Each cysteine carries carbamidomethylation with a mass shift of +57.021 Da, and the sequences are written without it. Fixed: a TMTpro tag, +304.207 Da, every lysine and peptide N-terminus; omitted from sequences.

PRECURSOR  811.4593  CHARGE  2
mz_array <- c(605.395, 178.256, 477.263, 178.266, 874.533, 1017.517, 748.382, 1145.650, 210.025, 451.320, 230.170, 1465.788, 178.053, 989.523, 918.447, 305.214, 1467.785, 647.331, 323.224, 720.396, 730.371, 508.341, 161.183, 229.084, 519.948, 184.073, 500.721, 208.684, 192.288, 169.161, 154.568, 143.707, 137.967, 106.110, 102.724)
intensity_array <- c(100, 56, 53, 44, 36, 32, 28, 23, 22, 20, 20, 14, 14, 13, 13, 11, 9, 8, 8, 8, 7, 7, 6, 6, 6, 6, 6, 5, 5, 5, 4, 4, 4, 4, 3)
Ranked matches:
1) GDP(ox)GTP(ox)GVPGK (prob. 75%)
Fragment ions:
229.084,internal DP(ox)
305.214,tag ion
451.320,y1
477.263,b2
508.341,y2
605.395,y3
647.331,b4
730.371,b5-H2O
748.382,b5
874.533,y6
918.447,b7
989.523,a8
1017.517,b8
1145.650,y9

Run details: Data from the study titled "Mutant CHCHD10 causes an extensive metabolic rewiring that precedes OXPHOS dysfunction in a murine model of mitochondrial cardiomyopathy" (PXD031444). In terms of species, the sample is from Mus musculus. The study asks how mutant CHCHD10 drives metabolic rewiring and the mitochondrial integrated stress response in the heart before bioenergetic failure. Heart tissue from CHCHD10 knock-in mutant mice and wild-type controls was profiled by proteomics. enzyme=trypsin. Spectra were recorded on Orbitrap Fusion Lumos using HCD fragmentation.